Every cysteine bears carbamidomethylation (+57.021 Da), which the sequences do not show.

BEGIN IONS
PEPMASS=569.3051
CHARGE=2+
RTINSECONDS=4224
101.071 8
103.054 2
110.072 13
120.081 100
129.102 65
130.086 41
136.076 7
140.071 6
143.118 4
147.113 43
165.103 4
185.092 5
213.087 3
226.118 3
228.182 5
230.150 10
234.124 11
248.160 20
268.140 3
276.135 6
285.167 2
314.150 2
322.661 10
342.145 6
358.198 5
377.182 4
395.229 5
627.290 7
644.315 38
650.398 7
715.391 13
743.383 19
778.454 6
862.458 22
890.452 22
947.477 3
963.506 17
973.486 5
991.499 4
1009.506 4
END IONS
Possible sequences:
- [Gln->pyro-Glu]-QTFQRVFTK	confident, 99%
Calculated mass: 1136.5978 Da
Precursor mass error: -1.9 ppm
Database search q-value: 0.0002
Protein: Protein transport protein Sec23A (Sec23a, Q01405)
Protein positions: 384-392
Neutral mass: 1136.596 Da
Peak annotations:
101.071: imm Q
120.081: imm F
129.102: y1-H2O
130.086: y1-NH3
147.113: y1
185.092: a2
213.087: b2
230.150: y2-H2O
248.160: y2
276.135: FQ internal
285.167: QR internal
314.150: b5-NH3^2
322.661: b5^2
342.145: b3-H2O
377.182: TFQ internal
395.229: y3
627.290: b5-NH3
644.315: b5
650.398: y5
715.391: a6
743.383: b6
778.454: y6
862.458: a7
890.452: b7
963.506: a8
973.486: b8-H2O
991.499: b8

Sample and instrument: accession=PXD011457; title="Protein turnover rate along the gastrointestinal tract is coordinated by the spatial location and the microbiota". Derived from Mus musculus. Experimental condition: fraction: SAX fraction pH 11. The digesting enzyme was trypsin. The fragments were produced by HCD.